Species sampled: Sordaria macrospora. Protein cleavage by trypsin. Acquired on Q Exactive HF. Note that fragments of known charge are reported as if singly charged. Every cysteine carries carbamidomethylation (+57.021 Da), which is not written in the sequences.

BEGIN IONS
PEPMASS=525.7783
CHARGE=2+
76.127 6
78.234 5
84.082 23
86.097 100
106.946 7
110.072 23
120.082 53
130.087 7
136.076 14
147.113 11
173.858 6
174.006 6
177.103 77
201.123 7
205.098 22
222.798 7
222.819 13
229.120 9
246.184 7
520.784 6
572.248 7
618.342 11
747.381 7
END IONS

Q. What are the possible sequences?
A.
#1 GFVEDSGLVK | 99%

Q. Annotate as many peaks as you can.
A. imm(K-NH3) (84.082); imm(L/I) (86.097); imm(F) (120.082); y1-NH3 (130.087); y1 (147.113); a2 (177.103); int VE-CO (201.123); b2 (205.098); int VE (229.120); y2 (246.184); y6 (618.342); y7 (747.381)

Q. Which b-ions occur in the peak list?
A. b2.

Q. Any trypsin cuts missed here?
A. No, none.